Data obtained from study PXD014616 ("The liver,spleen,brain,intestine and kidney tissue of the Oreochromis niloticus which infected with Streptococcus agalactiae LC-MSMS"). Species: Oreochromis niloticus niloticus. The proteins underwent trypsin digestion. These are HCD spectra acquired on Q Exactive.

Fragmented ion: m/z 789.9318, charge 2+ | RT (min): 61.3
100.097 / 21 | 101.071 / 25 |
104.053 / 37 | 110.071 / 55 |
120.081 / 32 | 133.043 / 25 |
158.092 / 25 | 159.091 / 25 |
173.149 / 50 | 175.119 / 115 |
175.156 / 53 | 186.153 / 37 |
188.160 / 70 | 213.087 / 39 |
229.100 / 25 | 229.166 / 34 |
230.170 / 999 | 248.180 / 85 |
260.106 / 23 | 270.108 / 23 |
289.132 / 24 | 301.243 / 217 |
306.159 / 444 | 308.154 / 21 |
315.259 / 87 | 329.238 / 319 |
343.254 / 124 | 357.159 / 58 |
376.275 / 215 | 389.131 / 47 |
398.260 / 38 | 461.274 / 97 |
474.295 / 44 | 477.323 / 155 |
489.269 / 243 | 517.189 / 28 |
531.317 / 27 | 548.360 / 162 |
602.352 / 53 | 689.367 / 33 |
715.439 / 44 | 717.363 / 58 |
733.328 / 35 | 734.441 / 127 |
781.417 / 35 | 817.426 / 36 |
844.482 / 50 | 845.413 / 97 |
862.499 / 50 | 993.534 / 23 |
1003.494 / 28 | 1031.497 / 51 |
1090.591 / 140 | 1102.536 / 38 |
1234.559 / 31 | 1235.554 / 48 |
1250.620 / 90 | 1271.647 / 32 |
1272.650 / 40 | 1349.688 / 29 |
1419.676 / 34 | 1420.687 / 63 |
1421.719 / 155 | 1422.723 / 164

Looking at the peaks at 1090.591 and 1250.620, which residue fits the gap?
Peak-to-peak difference 160.029; matches cysteine (C) with carbamidomethylation, residue mass 160.031.

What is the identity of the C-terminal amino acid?
K = lysine.

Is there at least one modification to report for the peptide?
Yes. Reportable: a TMT 6/10/11-plex tag on the N-terminus, carbamidomethylation on C2 and a TMT 6/10/11-plex tag on K9.

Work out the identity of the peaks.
[(376.28, "y1 +K[TMT6plex]"), (477.32, "y2 +T"), (548.36, "y3 +A"), (734.44, "y4 +W"), (862.50, "y5 +Q"), (993.53, "y6 +M"), (1090.59, "y7 +P"), (1250.62, "y8 +C[Carbamidomethyl]"), (329.24, "b1 +[TMT6plex]-V"), (489.27, "b2 +C[Carbamidomethyl]"), (717.36, "b4 +PM"), (845.41, "b5 +Q"), (1031.50, "b6 +W"), (1102.54, "b7 +A"), (844.48, "y5-H2O"), (301.24, "a1"), (461.27, "a2"), (689.37, "a4"), (817.43, "a5"), (781.42, "precursor-NH3^2"), (357.16, "internal-PMQ"), (389.13, "internal-C[Carbamidomethyl]PM"), (517.19, "internal-C[Carbamidomethyl]PMQ"), (101.07, "imm. Q"), (104.05, "imm. M"), (133.04, "imm. C(cam)"), (159.09, "imm. W"), (230.17, "cleaved tag")]

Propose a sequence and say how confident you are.
[TMT6plex]-VC[Carbamidomethyl]PMQWATK[TMT6plex]
Conf.: 0.99
Other possibilities: none
Probably co-isolated: [TMT6plex]-IMGALETGGPDMR, charge 2, m/z 788.90; its peaks: y1 175.12, y2 306.16, b2 474.30, b3 531.32, b4 602.35, b5 715.44, y7 733.33, y12 1234.56, b11 1271.65